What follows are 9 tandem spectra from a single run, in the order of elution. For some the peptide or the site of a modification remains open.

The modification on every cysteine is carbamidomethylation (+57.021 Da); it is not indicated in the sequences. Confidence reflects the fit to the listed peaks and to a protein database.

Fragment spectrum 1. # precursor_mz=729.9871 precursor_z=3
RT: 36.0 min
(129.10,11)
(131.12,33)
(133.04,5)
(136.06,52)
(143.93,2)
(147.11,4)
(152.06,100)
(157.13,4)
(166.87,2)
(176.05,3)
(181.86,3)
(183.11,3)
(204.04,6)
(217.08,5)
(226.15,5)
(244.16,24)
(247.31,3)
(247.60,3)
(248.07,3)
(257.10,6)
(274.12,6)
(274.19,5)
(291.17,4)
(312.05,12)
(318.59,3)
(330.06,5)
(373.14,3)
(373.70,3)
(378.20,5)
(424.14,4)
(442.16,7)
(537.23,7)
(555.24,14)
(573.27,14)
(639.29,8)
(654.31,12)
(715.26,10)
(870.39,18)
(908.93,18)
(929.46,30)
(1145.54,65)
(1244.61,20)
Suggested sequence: LCSS[+79.9663]SDTLVSEGEENQKPK (30%); LCS[+79.9663]SSDTLVSEGEENQKPK (30%); LCSSS[+79.9663]DTLVSEGEENQKPK (25%); LCSSSDT[+79.9663]LVSEGEENQKPK (5%)
The peaks do not settle the modification site.
Taxon: Homo sapiens
Assigned peaks (top candidate): {"129.10": "y1-H2O", "133.04": "imm C(cam)", "147.11": "y1", "226.15": "y2-H2O", "244.16": "y2", "274.12": "b2", "573.27": "y10^2", "908.93": "y17-H3PO4^2", "929.46": "y8", "1145.54": "y10", "1244.61": "y11"}

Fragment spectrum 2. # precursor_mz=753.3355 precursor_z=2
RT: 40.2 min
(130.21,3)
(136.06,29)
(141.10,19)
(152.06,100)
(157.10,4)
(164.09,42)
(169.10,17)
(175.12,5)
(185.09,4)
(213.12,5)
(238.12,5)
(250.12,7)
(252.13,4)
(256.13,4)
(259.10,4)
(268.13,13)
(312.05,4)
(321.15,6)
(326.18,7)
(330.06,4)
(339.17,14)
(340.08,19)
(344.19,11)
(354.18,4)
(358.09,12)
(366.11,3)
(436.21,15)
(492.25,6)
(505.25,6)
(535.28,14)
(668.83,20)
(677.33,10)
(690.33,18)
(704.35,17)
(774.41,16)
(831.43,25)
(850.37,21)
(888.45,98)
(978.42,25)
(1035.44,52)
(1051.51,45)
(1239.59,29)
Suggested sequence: APSTYGGGLS[+79.9663]VSSSR (99%)
Molecular formula: C59H97N18O26P; Theoretical neutral mass: 1504.6559 Da; Taxon: Homo sapiens
Assigned peaks: {"141.10": "a2", "157.10": "internal-PS-CO", "169.10": "b2", "175.12": "y1", "185.09": "internal-PS", "238.12": "b3-H2O", "256.13": "b3", "339.17": "b4-H2O", "436.21": "y4", "535.28": "y5", "668.83": "y14-H3PO4^2", "704.35": "precursor-H3PO4^2", "774.41": "y8-H3PO4", "831.43": "y9-H3PO4", "888.45": "y10-H3PO4", "1051.51": "y11-H3PO4", "1239.59": "y13-H3PO4"}

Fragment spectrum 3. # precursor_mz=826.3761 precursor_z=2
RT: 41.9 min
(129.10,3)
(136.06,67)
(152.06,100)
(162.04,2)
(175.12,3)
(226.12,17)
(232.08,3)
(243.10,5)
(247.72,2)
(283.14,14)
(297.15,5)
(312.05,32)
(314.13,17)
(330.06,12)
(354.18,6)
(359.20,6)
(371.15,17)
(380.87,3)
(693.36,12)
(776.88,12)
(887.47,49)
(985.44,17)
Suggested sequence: [+42.0106]-AEAGPQAPPPPGT[+79.9663]PSR (90%)
Molecular formula: C68H107N20O26P; Theoretical neutral mass: 1650.7403 Da; Taxon: Homo sapiens
Assigned peaks: {"175.12": "y1", "226.12": "internal-AGP", "243.10": "b2", "283.14": "internal-GPQ", "297.15": "internal-PQA", "314.13": "b3", "354.18": "internal-AGPQ", "359.20": "y3", "371.15": "b4", "693.36": "y7-H3PO4", "887.47": "y9-H3PO4", "985.44": "y9"}

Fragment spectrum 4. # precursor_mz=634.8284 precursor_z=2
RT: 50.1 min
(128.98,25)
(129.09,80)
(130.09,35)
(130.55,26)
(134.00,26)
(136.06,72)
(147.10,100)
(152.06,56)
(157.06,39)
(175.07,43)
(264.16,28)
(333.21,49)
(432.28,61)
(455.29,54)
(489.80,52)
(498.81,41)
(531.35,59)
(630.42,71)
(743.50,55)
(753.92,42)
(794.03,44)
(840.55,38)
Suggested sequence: SSSS[+79.9663]PLVVVSVK (95%)
Molecular formula: C52H94N13O21P; Theoretical neutral mass: 1267.6425 Da; Taxon: Homo sapiens
Assigned peaks: {"130.09": "y1-NH3", "157.06": "b2-H2O", "175.07": "b2", "333.21": "y3", "432.28": "y4", "455.29": "y9-H3PO4^2", "498.81": "y10-H3PO4^2", "531.35": "y5", "630.42": "y6", "743.50": "y7", "840.55": "y8"}

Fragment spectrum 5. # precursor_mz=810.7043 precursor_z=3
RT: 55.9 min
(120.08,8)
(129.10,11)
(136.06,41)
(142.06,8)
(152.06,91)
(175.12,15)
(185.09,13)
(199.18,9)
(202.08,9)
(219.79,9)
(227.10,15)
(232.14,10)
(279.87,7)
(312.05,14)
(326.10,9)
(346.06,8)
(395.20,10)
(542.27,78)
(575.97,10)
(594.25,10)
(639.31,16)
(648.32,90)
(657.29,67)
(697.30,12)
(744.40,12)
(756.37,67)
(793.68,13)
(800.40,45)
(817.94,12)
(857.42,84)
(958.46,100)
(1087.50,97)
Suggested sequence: LAGPAS[+79.9663]PPAGGSSGGVETTVDFYGR (65%); LAGPASPPAGGS[+79.9663]SGGVETTVDFYGR (10%); LAGPASPPAGGSS[+79.9663]GGVETTVDFYGR (10%)
The peaks do not settle the modification site.
Taxon: Homo sapiens
Assigned peaks (top candidate): {"120.08": "imm F", "175.12": "y1", "202.08": "internal-GGS", "232.14": "y2", "395.20": "y3", "542.27": "y4", "657.29": "y5", "744.40": "b9-H3PO4", "756.37": "y6", "857.42": "y7", "958.46": "y8", "1087.50": "y9"}

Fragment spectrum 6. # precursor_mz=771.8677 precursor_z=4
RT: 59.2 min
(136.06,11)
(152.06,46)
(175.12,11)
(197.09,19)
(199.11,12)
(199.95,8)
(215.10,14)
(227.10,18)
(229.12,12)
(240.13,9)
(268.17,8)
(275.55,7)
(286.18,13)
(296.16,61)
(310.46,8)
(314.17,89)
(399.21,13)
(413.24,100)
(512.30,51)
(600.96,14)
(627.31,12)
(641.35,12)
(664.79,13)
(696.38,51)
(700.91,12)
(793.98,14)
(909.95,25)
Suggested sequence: [+42.0106]-ATVVVEATEPEPSGSIANPAASTS[+79.9663]PSLSHR (45%); [+42.0106]-ATVVVEATEPEPSGSIANPAAS[+79.9663]TSPSLSHR (15%); [+42.0106]-ATVVVEATEPEPSGS[+79.9663]IANPAASTSPSLSHR (10%); [+42.0106]-ATVVVEATEPEPS[+79.9663]GSIANPAASTSPSLSHR (10%); none of these (20%)
The peaks do not settle the modification site.
Taxon: Homo sapiens
Assigned peaks (top candidate): {"175.12": "y1", "197.09": "b2-H2O", "199.11": "internal-EP-CO", "215.10": "b2", "227.10": "internal-EP", "229.12": "internal-VE", "240.13": "internal-PAA", "286.18": "a3", "296.16": "b3-H2O", "314.17": "b3", "399.21": "y3", "413.24": "b4", "512.30": "b5", "641.35": "b6", "696.38": "y6", "909.95": "y19-H3PO4^2"}

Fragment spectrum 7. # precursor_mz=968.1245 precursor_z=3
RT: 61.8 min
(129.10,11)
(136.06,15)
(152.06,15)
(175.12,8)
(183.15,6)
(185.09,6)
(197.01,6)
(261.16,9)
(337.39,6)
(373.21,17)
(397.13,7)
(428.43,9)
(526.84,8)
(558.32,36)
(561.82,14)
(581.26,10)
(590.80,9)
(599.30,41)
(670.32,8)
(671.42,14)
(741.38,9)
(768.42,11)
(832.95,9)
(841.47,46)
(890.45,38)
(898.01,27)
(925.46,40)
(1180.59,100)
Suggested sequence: EDS[+79.9663]TLALAVGSESPLATPASPSAAPEPEK (25%); EDST[+79.9663]LALAVGSESPLATPASPSAAPEPEK (20%); EDSTLALAVGSES[+79.9663]PLATPASPSAAPEPEK (5%); none of these (50%)
The peaks do not settle the modification site.
Assigned peaks (top candidate): {"129.10": "y1-H2O", "373.21": "y3", "590.80": "y12^2", "599.30": "y5", "741.38": "y7", "925.46": "y9", "1180.59": "y12"}

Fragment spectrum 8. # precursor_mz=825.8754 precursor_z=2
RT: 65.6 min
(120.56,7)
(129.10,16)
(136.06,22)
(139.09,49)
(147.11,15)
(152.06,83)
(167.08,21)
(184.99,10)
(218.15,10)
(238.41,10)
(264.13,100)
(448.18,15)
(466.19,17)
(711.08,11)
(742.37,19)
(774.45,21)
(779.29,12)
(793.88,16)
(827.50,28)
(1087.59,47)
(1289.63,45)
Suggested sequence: S[+79.9663]PPDSPTDALMQLAK (99%)
Molecular formula: C67H112N17O27PS; Theoretical neutral mass: 1649.7372 Da; Taxon: Homo sapiens
Assigned peaks: {"129.10": "y1-H2O", "147.11": "y1", "167.08": "b2-H3PO4", "218.15": "y2", "264.13": "b3-H3PO4", "466.19": "b5-H3PO4", "742.37": "y14^2", "774.45": "y7", "1087.59": "y10", "1289.63": "y12"}

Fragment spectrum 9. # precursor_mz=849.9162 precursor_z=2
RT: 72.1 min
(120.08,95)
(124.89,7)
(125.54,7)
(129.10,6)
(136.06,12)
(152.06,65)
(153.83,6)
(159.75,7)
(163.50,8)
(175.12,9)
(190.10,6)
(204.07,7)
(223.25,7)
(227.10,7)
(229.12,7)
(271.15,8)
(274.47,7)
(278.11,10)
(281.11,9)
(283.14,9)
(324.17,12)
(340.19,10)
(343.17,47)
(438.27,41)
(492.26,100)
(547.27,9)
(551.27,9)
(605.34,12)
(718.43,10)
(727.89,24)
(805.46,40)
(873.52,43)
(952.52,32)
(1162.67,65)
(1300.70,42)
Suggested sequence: AGPGSS[+79.9663]PLFSLLPGYR (80%); AGPGS[+79.9663]SPLFSLLPGYR (20%)
The peaks do not settle the modification site.
Taxon: Homo sapiens
Assigned peaks (top candidate): {"120.08": "imm F", "175.12": "y1", "283.14": "b4", "492.26": "y4", "605.34": "y5", "718.43": "y6", "805.46": "y7", "952.52": "y8", "1162.67": "y10"}

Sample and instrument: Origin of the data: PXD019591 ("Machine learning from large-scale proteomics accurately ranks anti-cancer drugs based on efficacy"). Sampled organism(s): Homo sapiens. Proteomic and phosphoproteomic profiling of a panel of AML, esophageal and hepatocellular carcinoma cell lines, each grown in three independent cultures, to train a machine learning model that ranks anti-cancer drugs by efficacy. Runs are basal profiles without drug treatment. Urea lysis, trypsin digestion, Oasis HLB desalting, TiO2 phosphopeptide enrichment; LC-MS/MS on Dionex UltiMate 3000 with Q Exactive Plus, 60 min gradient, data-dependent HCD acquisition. Sample details: material: cancer cell line. The proteins were cleaved with trypsin. The spectra were recorded on Q Exactive Plus.